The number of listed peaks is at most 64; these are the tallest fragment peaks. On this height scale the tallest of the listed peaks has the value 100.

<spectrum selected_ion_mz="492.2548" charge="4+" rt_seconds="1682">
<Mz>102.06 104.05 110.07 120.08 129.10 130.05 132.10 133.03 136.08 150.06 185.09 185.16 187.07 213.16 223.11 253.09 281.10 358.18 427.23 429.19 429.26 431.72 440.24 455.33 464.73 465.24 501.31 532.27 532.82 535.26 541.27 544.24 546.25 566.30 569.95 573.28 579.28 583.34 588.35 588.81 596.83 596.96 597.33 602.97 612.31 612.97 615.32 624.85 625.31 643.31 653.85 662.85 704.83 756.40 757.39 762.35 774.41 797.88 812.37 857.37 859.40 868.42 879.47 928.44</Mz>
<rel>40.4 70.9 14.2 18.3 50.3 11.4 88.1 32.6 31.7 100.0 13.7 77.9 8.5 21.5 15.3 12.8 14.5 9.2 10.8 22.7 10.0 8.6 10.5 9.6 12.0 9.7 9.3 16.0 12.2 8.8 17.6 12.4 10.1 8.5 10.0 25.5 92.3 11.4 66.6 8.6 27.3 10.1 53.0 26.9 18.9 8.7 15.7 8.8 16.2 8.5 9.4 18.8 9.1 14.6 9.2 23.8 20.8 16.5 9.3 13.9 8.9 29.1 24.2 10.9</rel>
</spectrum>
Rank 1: VIDHTKGQPSEGESRNVL, high, 99%
Chemical formula: C82H136N26O30; Theoretical neutral mass: 1964.9916 Da; Explained intensity: 43%; Backbone bonds with an ion: 11 of 17; Protein: Glutamine amidotransferase-like class 1 domain-containing protein 3, mitochondrial (GATD3, P0DPI2); Organism: Homo sapiens; Residues the ladder does not order: V1-I2, D3-H4, K6-Q8, P9-E11
Labelled peaks: E immonium = 102.06, H immonium = 110.07, y1 = 132.10, a2 = 185.16, b2 = 213.16, internal SRN = 358.18, b8-NH3 2+ = 431.72, b8 2+ = 440.24, b4 = 465.24, y4 = 501.31, y10-H2O 2+ = 535.26, b15 3+ = 541.27, b5 = 566.30, b16 3+ = 579.28, y5 = 588.35, b17 3+ = 612.31, b12 2+ = 625.31, y7-H2O = 756.40, y7-NH3 = 757.39, y7 = 774.41, b16 2+ = 868.42, b8 = 879.47

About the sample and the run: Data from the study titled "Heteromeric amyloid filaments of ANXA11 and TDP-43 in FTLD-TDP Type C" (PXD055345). Derived from Homo sapiens. The sample: material: prefrontal cortex, sarkosyl-insoluble filament extract; clinical group: FTLD-TDP type C; extract: sarkosyl-insoluble, chymotrypsin digest; fraction: 2. Digestion protease: chymotrypsin. These are HCD spectra acquired on Q Exactive Plus.